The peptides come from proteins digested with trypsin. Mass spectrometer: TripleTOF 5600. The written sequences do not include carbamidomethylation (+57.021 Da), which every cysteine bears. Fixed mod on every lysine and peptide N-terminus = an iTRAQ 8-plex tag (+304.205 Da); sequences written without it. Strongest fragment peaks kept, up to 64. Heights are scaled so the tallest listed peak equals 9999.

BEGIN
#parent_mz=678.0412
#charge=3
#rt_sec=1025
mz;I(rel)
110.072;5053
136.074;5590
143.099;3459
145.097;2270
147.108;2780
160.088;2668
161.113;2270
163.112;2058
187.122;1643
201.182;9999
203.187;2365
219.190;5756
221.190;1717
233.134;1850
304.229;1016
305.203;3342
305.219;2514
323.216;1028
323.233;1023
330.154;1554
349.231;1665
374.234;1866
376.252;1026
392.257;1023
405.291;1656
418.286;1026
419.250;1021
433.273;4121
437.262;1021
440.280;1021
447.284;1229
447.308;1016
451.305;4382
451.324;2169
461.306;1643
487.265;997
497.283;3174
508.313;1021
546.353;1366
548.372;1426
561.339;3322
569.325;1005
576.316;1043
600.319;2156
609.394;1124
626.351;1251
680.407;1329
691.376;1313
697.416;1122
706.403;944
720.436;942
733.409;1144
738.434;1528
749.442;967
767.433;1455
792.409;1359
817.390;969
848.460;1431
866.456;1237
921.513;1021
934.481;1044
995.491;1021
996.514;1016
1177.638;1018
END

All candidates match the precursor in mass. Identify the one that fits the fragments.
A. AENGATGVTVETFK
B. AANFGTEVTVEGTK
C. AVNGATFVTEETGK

B
Tally of matched b and y ions: 2 for A, 10 for B and 5 for C.

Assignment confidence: confident, 99%
Interpreted peaks: {"y3(2+)": 305.20, "b3": 561.34, "y1": 451.32, "y4": 738.43, "b6-H2O": 848.46, "b4-NH3": 691.38, "b6": 866.46, "b2": 447.28, "y3": 609.39, "b1": 376.25, "y5(2+)": 419.25, "y6-NH3": 921.51, "b7": 995.49, "b9-H2O": 1177.64, "y4-H2O": 720.44}